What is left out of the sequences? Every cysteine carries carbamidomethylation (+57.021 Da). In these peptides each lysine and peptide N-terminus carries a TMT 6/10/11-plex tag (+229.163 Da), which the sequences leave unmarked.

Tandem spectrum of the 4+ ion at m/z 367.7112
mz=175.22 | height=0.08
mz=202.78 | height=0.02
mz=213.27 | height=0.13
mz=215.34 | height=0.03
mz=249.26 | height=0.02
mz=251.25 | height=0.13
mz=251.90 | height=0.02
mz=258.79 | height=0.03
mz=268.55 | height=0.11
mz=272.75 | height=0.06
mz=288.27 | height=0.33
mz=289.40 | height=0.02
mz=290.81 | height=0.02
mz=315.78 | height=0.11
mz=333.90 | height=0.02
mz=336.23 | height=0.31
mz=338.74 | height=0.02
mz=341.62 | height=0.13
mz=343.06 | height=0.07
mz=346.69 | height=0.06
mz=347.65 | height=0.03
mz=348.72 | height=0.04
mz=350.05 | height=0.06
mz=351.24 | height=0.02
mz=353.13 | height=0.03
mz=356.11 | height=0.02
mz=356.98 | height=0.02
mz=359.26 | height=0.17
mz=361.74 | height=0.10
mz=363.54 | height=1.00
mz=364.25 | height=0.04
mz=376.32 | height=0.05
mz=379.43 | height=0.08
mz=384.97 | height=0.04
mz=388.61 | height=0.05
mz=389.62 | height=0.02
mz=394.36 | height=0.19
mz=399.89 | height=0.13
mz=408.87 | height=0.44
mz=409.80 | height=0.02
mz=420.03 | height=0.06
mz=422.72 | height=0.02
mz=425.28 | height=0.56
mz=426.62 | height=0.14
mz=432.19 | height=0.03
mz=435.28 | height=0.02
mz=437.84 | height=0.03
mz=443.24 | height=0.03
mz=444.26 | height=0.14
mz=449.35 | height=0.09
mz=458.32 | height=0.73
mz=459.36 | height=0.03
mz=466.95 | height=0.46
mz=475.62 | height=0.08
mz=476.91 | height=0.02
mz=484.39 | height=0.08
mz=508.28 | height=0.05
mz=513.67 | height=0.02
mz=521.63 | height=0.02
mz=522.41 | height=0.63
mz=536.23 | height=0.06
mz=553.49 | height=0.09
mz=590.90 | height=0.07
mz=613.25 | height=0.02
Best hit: RDEVSVQHIR [98%]
Bond coverage: 7 of 9
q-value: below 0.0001
Protein's organism: Mus musculus
Observed mass: 1466.816 Da
Peak annotations: [(175.22, "y1+"), (213.27, "y3++"), (251.25, "b2++"), (288.27, "y2+"), (315.78, "b3++"), (363.54, "precursor-H2O++++"), (399.89, "b5-H2O++"), (408.87, "b5++"), (425.28, "y3+"), (449.35, "b6-H2O++"), (458.32, "b6++"), (522.41, "b7++"), (553.49, "y4+")]

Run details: Species sampled: Mus musculus. The protease used was trypsin. Tandem mass spectra were obtained by CID. Expect fragment mass errors of up to 0.5 m/z.